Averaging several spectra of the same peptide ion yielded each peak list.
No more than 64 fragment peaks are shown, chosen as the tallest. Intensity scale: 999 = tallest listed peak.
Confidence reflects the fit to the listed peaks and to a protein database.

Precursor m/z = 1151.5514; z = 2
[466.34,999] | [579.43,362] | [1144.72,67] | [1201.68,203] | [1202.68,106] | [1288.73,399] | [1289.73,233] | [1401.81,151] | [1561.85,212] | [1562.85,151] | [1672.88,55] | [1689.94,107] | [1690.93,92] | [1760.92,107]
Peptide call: VGEGQAAQC[Carbamidomethyl]ISGFTAMDIPPPR (90%)
Theoretical neutral mass: 2301.0882 Da
Intensity explained: 100%
Cleavages seen: 9 of 21
What each peak is: 466.34 y4, 1288.73 y12, 579.43 y5, 1289.73 y12 isotope, 1561.85 y14, 1201.68 y11, 1401.81 y13, 1562.85 y14 isotope, 1689.94 y15, 1760.92 y16, 1202.68 y11 isotope, 1690.93 y15 isotope, 1144.72 y10, 1672.88 y15-NH3

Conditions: Sample species: Zea mays. Frag. method: HCD. Fragment masses are of low resolution, good to about 0.5 m/z.